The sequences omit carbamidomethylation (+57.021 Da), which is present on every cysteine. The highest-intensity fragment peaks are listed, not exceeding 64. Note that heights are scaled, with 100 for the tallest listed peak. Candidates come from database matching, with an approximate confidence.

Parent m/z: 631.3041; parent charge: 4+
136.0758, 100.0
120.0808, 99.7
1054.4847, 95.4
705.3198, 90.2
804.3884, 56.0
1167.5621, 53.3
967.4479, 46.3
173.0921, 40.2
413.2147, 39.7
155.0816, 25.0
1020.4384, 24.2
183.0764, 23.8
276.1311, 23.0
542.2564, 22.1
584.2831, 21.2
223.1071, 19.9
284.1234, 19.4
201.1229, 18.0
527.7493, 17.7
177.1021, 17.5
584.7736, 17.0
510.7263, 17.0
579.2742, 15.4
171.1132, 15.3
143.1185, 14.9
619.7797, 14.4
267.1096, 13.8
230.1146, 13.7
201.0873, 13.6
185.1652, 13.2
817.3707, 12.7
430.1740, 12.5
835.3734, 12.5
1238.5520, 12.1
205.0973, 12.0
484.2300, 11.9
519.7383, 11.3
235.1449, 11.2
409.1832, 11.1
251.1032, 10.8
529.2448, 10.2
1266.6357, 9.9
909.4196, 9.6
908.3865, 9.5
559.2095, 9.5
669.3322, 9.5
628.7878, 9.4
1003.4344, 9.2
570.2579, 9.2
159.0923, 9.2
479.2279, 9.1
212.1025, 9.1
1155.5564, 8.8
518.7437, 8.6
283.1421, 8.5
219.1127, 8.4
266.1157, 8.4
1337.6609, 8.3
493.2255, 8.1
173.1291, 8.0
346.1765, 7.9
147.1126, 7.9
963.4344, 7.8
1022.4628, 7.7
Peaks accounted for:
| m/z | ion |
|---|---|
| 147.11 | y_1+ +K |
| 413.21 | y_3+ +HE |
| 542.26 | y_4+ +E |
| 705.32 | y_5+ +Y |
| 804.39 | y_6+ +V |
| 967.45 | y_7+ +Y |
| 484.23 | y_7++ |
| 1054.48 | y_8+ +S |
| 527.75 | y_8++ |
| 1167.56 | y_9+ +L |
| 584.28 | y_9++ |
| 1266.64 | y_10+ +V |
| 1337.66 | y_11+ +A |
| 669.33 | y_11++ |
| 201.09 | b_2+ +EA |
| 519.74 | b_10++ |
| 628.79 | b_12++ +FA |
| 518.74 | y_8-H2O++ |
| 183.08 | b_2-H2O+ |
| 284.12 | b_3-H2O+ |
| 835.37 | b_8-H2O+ |
| 963.43 | b_9-H2O+ |
| 1020.44 | b_10-H2O+ |
| 510.73 | b_10-H2O++ |
| 1238.55 | b_12-H2O+ |
| 619.78 | b_12-H2O++ |
| 173.09 | a_2+ |
| 143.12 | internal-AV-CO |
| 171.11 | internal-AV |
| 173.13 | internal-LS-CO |
| 177.10 | internal-GF-CO |
| 201.12 | internal-LS |
| 205.10 | internal-GF |
| 212.10 | internal-TQ-H2O |
| 219.11 | internal-FA |
| 223.11 | internal-SY-CO |
| 230.11 | internal-TQ |
| 251.10 | internal-SY |
| 267.11 | internal-EH |
| 430.17 | internal-YEH |
| 120.08 | imm(F) |
| 136.08 | imm(Y) |
Ranked matches:
* EATQQHGTQGFAVLSYVYEHEK	firm, 99%
Modified residues: none
Precursor mass error: -0.0 ppm
Protein's organism: Escherichia coli
Neutral mass: 2521.187 Da
Order taken from the database: E1-A2, T3-G10, H20-E21

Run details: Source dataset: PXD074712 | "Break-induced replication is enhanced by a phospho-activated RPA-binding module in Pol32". The study covers Escherichia coli and Saccharomyces cerevisiae. Recorded for this sample: material: recombinant Trx-Pol32 RBM (aa 248-264) fusion protein expressed in E. coli; treatment: in vitro kinase reaction with TAP-tagged Cdc5. Protease for the digest: trypsin. The mass spectrometer used was Orbitrap Exploris 480, with HCD as the fragmentation method.